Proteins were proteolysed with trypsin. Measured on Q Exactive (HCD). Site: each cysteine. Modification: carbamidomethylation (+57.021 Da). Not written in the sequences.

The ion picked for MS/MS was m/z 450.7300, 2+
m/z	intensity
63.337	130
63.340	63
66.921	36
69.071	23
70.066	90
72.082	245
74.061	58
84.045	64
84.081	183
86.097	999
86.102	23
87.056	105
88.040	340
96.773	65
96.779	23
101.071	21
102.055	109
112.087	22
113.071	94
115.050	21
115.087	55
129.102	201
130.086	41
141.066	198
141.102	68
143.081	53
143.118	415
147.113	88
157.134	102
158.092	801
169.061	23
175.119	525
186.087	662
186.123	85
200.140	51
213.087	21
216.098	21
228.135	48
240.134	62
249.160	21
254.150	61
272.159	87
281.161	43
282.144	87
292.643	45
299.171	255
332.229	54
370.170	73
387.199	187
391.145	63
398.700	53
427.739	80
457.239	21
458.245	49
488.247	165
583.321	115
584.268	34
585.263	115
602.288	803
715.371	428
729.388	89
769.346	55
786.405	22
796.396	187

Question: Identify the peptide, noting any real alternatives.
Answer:
1. NAINTPDR | 99%

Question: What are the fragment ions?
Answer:
86.10,Imm-L/I
602.29,y5
158.09,a2
186.09,b2
175.12,y1
715.37,y6
88.04,Imm-D
299.17,b3
387.20,y3
488.25,y4
585.26,y5-NH3
87.06,a1
70.07,Imm-P
282.14,b3-NH3
370.17,y3-NH3
74.06,Imm-T
200.14,int. IN-CO
228.14,int. IN
292.64,y5-H2O++
281.16,b3-H2O
169.06,b2-NH3
786.41,y7
112.09,Imm-R-NH3
213.09,int. PD
216.10,int. NT

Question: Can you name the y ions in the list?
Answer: y1, y3, y4, y5, y6 and y7.